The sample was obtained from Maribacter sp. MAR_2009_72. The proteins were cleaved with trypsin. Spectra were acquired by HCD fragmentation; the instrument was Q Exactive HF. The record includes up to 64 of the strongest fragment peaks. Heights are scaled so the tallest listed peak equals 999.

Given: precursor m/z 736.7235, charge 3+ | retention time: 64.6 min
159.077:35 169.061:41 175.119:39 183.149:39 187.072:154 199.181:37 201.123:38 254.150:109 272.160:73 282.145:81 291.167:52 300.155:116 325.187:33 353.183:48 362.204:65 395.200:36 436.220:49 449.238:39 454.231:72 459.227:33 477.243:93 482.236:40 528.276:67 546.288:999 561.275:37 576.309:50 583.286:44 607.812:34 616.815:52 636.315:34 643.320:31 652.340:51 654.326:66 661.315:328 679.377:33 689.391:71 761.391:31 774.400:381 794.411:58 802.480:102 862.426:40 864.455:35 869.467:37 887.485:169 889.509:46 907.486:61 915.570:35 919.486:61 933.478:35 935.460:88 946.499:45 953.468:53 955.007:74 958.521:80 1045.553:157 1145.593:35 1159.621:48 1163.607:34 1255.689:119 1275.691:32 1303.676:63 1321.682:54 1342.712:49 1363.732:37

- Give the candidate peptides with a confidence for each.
  1. EGIATSIGHSPISALIDPSAGSK (0.99)

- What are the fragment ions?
  y3 = 291.167; y4 = 362.204; y5 = 449.238; y6 = 546.288; y7 = 661.315; y8 = 774.400; y9 = 887.485; y10 = 958.521; y11 = 1045.553; y13 = 1255.689; y14 = 1342.712; y19++ = 919.486; y20++ = 955.007; b2 = 187.072; b3 = 300.155; b10 = 953.468; b10++ = 477.243; b12 = 1163.607; b14 = 1321.682; y6-H2O = 528.276; y9-H2O = 869.467; y20-NH3++ = 946.499; b2-H2O = 169.061; b3-H2O = 282.145; b4-H2O = 353.183; b5-H2O = 454.231; b10-H2O = 935.460; b12-H2O = 1145.593; b13-H2O++ = 616.815; b14-H2O = 1303.676; b14-H2O++ = 652.340; a2 = 159.077; a3 = 272.160; internal SI = 201.123

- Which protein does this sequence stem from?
  Phosphoribosylformylglycinamidine synthase (purL, A0ABY0U8C0, Maribacter dokdonensis), residues 654 to 676 (other genes whose proteins hold it: 1).

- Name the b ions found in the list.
  b2, b3, b10, b12 and b14.